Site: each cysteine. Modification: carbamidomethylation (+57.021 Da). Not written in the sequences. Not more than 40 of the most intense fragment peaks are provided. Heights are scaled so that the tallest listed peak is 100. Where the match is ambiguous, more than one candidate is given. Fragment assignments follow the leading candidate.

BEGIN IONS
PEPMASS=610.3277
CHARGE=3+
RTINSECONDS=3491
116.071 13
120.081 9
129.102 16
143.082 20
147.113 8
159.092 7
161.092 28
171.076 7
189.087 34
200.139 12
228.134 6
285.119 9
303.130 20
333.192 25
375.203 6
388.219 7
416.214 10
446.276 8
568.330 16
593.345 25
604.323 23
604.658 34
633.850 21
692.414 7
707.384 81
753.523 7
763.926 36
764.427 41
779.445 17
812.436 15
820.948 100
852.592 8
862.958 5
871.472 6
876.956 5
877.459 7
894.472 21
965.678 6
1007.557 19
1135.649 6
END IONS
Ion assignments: y13 2+ 820.948, y11 2+ 707.384, y12 2+ isotope 764.427, y12 2+ 763.926, prec-NH3 3+ 604.658, b2 189.087, a2 161.092, y4 593.345, y2 333.192, prec-H2O 3+ 604.323, y7 894.472, y10 2+ 633.850, b3 303.130, y8 1007.557, y6 779.445, y1-H2O 129.102, y9 2+ 568.330, y13-NH3 2+ 812.436, int NL-CO 200.139, b4 416.214, b3-H2O 285.119, imm(F) 120.081, y1 147.113, y3 446.276, a4 388.219, b2-H2O 171.076, imm(W) 159.092, y5 692.414, y14 2+ 871.472, y9 1135.649, int NLF 375.203, int NL 228.134, y14-NH3 2+ 862.958
Likeliest peptide: STNLFMKLDSVFIWK
ID confidence: 0.99
Chemical formula: C87H133N19O22S; Theoretical neutral mass: 1827.9593 Da; Precursor mass error: +1.1 ppm; Observed mass: 1827.961 Da; Order not fixed by the main ion series: none

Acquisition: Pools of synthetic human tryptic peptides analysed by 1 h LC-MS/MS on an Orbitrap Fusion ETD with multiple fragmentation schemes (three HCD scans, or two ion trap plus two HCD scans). Experimental condition: run type: standard. MS/MS fragmentation: HCD. Source: synthetic peptides.